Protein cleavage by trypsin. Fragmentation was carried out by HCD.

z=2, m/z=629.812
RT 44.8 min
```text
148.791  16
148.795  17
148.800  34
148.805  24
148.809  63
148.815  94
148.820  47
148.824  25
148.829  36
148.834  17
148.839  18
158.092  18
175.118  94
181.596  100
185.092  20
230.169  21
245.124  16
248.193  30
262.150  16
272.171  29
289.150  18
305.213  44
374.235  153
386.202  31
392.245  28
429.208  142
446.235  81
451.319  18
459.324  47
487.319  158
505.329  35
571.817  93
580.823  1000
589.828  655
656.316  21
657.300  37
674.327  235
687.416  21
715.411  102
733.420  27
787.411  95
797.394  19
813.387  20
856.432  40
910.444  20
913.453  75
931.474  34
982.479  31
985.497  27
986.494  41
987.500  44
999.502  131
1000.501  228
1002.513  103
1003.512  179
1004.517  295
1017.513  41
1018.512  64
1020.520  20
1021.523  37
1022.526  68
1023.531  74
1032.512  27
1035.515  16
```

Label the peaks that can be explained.
175.118 -> y1+; 262.150 -> y2+; 446.235 -> y4+; 674.327 -> y6+; 787.411 -> y7+; 813.387 -> b4+; 910.444 -> b5+; 158.092 -> y1-NH3+; 245.124 -> y2-NH3+; 429.208 -> y4-NH3+; 656.316 -> y6-H2O+; 657.300 -> y6-NH3+; 487.319 -> b2-H3PO4+; 715.411 -> b4-H3PO4+; 580.823 -> parent-H3PO4++; 305.213 -> cleaved tag

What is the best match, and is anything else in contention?
(+304.21)-S(+79.97)IPMPSSR, very high, 99%

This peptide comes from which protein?
Insulin receptor substrate 1 (Irs1, P35569), residues 369 to 376.

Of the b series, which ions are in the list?
b4 and b5.

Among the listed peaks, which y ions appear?
y1, y2, y4, y6 and y7.

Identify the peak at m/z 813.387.
m/z 813.387 corresponds to b4+, i.e. the first 4 residues (SIPM), charge 1+.